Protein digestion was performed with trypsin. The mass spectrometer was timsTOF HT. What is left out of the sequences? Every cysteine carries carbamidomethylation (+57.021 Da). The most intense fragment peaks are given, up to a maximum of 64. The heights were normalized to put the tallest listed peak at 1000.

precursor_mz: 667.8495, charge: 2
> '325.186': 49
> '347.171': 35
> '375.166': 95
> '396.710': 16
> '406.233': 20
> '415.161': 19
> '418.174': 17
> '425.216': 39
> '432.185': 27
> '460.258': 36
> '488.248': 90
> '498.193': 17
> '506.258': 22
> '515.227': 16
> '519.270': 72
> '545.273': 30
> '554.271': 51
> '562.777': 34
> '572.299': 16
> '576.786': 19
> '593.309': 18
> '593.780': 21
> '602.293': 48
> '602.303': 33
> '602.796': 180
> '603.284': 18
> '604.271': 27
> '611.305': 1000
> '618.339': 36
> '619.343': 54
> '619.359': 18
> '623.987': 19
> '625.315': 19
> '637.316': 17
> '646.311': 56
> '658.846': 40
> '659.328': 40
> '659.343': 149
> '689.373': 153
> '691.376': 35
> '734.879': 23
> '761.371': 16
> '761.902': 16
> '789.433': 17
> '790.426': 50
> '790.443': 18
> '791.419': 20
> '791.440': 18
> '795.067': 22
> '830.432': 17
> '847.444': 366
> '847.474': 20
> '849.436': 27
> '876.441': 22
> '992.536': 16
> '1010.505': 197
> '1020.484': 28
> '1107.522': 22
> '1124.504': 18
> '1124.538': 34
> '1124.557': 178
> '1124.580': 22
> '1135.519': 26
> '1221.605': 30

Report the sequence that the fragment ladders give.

The precursor at m/z 667.8495 with charge 2+ has a neutral mass of 1333.684 Da.

With water plus a proton (19.018) as the starting point, the y ladder from the C-terminus reads:
y? 519.270: +500.252 = an open gap
y? 618.339: +99.069 = V
y? 689.373: +71.034 = A
y? 790.426: +101.053 = T
y? 847.444: +57.018 = G
y? 1010.505: +163.061 = Y
y? 1124.557: +114.052 = N
y? 1221.605: +97.048 = P
Gap from the last y ion to MH+: 113.09 = L/I

In the b series, reading runs from the N-terminus and begins at a proton (1.007):
b? 325.186: +324.179 = an open gap
b? 488.248: +163.062 = Y
b? 545.273: +57.025 = G
b? 646.311: +101.038 = T

The steps fix LPNYGTAV[500.252 Da], where a mass stands for residues that they leave open. L = Leu or Ile.

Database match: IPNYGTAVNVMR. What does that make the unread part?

500.252: NVMR, 500.253 by calculation
Whole peptide: calculated 1333.681 Da, measured 1333.684.

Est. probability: 0.99
Fragment assignments: 519.270 y4 | 618.339 y5 | 689.373 y6 | 790.426 y7 | 847.444 y8 | 1010.505 y9 | 1124.557 y10 | 562.777 y10++ | 1221.605 y11 | 611.305 y11++ | 325.186 b3 | 488.248 b4 | 545.273 b5 | 646.311 b6 | 830.432 y8-NH3 | 1107.522 y10-NH3 | 554.271 y10-NH3++ | 602.303 y11-H2O++ | 602.796 y11-NH3++ | 460.258 a4 | 658.846 parent-H2O++ | 659.328 parent-NH3++ | 375.166 int PNY | 432.185 int PNYG | 604.271 int PNYGTA